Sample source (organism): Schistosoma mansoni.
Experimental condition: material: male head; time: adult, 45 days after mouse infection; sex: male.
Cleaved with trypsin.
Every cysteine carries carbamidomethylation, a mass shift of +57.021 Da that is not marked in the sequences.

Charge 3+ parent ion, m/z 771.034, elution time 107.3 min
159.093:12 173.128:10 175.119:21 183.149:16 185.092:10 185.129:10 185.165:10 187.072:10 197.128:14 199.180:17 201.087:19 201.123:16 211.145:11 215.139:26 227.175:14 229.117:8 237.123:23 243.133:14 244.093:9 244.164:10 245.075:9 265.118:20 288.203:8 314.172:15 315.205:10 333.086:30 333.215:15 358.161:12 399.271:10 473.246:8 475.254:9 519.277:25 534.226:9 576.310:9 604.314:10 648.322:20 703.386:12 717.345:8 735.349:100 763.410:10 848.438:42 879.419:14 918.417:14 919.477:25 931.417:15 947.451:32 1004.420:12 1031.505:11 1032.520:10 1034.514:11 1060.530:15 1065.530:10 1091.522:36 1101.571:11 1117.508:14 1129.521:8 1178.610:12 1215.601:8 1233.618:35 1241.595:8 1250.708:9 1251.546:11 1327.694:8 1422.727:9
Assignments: [(333.215, "y3"), (519.277, "y5"), (648.322, "y6"), (735.349, "y7"), (848.438, "y8"), (919.477, "y9"), (1034.514, "y10"), (1091.522, "y11"), (1251.546, "y12"), (604.314, "b5"), (703.386, "b6"), (947.451, "b8"), (1060.530, "b9"), (315.205, "y3-H2O"), (717.345, "y7-H2O"), (244.093, "int GDA"), (333.086, "int CGD"), (358.161, "int EDI")]
Call: AKEQFVEDICGDAISEGESVK
Match confidence: very high, 98%
PTMs: only the fixed ones
Matched intensity: 42%
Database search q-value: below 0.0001
Measured neutral mass: 2310.080 Da